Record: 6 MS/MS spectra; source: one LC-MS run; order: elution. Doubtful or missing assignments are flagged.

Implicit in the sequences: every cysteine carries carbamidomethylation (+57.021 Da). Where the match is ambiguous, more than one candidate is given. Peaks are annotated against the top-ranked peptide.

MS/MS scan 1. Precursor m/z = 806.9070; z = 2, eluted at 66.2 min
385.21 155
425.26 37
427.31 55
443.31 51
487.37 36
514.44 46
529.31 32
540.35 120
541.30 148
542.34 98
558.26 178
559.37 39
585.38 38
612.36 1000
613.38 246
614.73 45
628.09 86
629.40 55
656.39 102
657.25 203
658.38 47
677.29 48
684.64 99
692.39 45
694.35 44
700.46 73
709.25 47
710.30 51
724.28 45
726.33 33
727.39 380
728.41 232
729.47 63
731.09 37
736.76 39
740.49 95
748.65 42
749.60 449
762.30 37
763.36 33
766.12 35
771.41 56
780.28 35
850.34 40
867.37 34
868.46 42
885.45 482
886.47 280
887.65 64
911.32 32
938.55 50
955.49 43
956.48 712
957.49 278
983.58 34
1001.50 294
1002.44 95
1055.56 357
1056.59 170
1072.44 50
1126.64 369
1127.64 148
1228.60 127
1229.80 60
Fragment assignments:
y4+	385.21
y9++	443.31
b4+	487.37
b5-H2O+	540.35
y5+	541.30
b5+	558.26
b5+ isotope	559.37
y6+	612.36
y6+ isotope	613.38
y13++	628.09
a6+	629.40
y14++	656.39
b6+	657.25
b6+ isotope	658.38
a7+	700.46
y7+	727.39
b7+	728.41
b7+ isotope	729.47
y15-H2O++	740.49
y15++	749.60
y9-H2O+	867.37
y9+	885.45
b9+	886.47
b9+ isotope	887.65
y10-H2O+	938.55
y10+	956.48
y10+ isotope	957.49
b10-H2O+	983.58
b10+	1001.50
b10+ isotope	1002.44
y11+	1055.56
y11+ isotope	1056.59
b11+	1072.44
y12+	1126.64
y12+ isotope	1127.64
b12+	1228.60
b12+ isotope	1229.80
Sequence: DWGKAVASAN(deam)ARPPTA, 0.99
Formula: C70H109N21O23
Theoretical neutral mass: 1611.8005 Da
Matched intensity: 86%
Bond coverage: 11 of 15
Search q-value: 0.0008

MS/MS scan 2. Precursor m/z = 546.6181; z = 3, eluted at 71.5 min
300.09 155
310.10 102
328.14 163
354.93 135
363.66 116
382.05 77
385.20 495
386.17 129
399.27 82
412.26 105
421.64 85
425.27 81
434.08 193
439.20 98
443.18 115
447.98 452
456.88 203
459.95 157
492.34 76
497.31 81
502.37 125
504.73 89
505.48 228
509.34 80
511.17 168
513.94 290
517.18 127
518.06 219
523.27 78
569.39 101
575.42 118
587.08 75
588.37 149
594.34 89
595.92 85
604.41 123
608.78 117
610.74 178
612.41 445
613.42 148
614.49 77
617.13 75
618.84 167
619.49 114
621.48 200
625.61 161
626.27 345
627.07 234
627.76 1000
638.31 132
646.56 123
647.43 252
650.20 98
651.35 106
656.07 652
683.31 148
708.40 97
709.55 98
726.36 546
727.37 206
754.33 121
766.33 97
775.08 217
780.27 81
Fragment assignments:
b2-H2O+	310.10
b2+	328.14
y4+ or b3+	385.20
y8++	399.27
b9-H2O++	447.98
b9++	456.88
b10++	513.94
y5-H2O+	523.27
y6-H2O+	594.34
y6+	612.41
y6+ isotope	613.42
y13++ or b12++	627.76
y14++	656.07
b6+	683.31
y7-H2O+	708.40
y7+	726.36
y7+ isotope	727.37
b7+	754.33
b15++	775.08
Sequence: (+26)-DWGKAVASANARPPTA, 0.80

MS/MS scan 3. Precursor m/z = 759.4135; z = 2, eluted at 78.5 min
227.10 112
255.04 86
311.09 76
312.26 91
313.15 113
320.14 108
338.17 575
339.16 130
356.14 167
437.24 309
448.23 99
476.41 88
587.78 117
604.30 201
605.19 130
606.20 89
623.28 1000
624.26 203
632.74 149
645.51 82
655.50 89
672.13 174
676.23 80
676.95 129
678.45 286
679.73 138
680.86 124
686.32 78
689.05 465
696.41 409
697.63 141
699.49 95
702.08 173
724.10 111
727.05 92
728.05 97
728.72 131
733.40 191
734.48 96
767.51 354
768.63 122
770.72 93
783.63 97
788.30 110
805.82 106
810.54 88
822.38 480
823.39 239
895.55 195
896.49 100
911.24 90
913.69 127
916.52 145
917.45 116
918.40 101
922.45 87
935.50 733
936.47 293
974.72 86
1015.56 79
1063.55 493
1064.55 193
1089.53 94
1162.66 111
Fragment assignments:
a2+	227.10
b2+	255.04
y2+	311.09
b3-H2O+	338.17
b3+	356.14
b4-H2O+	437.24
y5+	623.28
y5+ isotope	624.26
b6-H2O+	678.45
b12++	686.32
y12++	689.05
b6+	696.41
b7+	767.51
b7+ isotope	768.63
y7+	822.38
y7+ isotope	823.39
b8+	895.55
b8+ isotope	896.49
y8+	935.50
y8+ isotope	936.47
y9+	1063.55
y9+ isotope	1064.55
y10+	1162.66
Sequence: (+26)-DLTVKLAKPTNYE, 0.85
Theoretical neutral mass: 1516.8137 Da
Matched intensity: 60%
Bond coverage: 10 of 12
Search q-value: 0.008

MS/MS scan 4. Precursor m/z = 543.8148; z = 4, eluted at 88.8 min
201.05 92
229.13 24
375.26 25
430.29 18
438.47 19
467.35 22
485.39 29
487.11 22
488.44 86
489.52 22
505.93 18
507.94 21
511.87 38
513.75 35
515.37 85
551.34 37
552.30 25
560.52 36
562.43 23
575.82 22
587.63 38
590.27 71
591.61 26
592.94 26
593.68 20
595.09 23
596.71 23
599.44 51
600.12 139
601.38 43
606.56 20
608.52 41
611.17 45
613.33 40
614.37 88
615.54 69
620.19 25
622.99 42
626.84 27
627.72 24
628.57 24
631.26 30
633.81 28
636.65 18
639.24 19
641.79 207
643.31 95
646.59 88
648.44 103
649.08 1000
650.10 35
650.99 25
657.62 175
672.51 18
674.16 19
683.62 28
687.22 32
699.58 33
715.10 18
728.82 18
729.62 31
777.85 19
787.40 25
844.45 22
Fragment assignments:
a2+	201.05
b2+	229.13
y3+	375.26
y4+	488.44
y4+ isotope	489.52
y9++	551.34
y5+	601.38
y11-H2O++	648.44
y16+++	649.08
y11++	657.62
y6+	729.62
y7+	844.45
Sequence: DLFIRITPDKEN(deam)KILSIR, 0.98
Formula: C98H166N26O29
Theoretical neutral mass: 2171.2314 Da
Matched intensity: 45%
Bond coverage: 8 of 17
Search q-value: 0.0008

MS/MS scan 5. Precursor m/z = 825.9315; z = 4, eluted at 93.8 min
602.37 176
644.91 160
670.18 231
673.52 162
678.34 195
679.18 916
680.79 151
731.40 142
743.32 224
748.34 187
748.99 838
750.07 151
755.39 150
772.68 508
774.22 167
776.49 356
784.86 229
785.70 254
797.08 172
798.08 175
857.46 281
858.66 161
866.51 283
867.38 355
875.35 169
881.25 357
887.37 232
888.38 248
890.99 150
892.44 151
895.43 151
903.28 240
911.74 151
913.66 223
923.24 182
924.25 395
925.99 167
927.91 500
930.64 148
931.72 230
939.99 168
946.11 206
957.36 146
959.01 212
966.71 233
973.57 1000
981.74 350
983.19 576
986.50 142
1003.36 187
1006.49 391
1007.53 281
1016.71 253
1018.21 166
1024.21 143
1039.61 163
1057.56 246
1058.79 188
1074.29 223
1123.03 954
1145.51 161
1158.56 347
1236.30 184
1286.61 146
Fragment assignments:
y11++	679.18
b7+	731.40
y19+++	748.99
y20+++	772.68
b16-H2O++	776.49
b16++	785.70
b17++	867.38
y24+++	881.25
b9+	887.37
y25+++	924.25
y15++	930.64
b10+	986.50
y17++	1016.71
b11-H2O+	1039.61
b11+	1057.56
y18++	1074.29
y19++	1123.03
y20++	1158.56
y22++	1236.30
Sequence: DAVVFKAVGVAPDTAKYPN(deam)GARWYKQIATY, 0.70; else DAVVFKAVGVAPDTAKYPNGARWYKQ(deam)IATY, 0.15

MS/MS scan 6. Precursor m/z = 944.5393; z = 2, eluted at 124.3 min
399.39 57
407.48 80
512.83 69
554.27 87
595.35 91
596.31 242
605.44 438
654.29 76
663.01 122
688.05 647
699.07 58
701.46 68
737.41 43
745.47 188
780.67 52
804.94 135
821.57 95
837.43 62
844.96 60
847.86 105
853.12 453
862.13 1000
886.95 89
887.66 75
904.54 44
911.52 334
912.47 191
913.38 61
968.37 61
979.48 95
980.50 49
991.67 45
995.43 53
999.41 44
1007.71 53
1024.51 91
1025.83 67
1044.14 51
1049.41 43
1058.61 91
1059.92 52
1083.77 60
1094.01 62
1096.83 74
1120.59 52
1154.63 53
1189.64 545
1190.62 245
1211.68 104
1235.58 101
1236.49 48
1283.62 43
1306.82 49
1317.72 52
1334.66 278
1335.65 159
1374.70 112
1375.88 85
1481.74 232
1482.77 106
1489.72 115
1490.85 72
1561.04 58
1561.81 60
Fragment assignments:
y4+	554.27
y10++	595.35
y12++	688.05
y13++	745.47
y15++	837.43
b16-H2O++	853.12
b16++	862.13
y16++	886.95
y7-H2O+	904.54
y8+	979.48
y8+ isotope	980.50
y10+	1189.64
y10+ isotope	1190.62
b12+	1235.58
b12+ isotope	1236.49
b13+	1334.66
b13+ isotope	1335.65
y12+	1374.70
y12+ isotope	1375.88
b14+	1481.74
b14+ isotope	1482.77
y13+	1489.72
y13+ isotope	1490.85
Sequence: DVIAN(deam)GQPLGRIVFKLF, 0.90; else DVIANGQ(deam)PLGRIVFKLF, 0.05
Formula: C89H142N22O23
Theoretical neutral mass: 1887.0618 Da
Matched intensity: 57%
Bond coverage: 10 of 16
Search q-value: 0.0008

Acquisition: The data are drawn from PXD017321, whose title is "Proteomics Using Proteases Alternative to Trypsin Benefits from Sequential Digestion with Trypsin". Sample: Schizosaccharomyces pombe OY26. Experimental condition: strain: oy26; material: whole cell lysate; extract: in-gel digest with AspN. Digestion enzyme: Asp-N. Fragmentation was carried out by CID, with LTQ Orbitrap Elite as the instrument. MS2 resolution: low (0.5 m/z tolerance).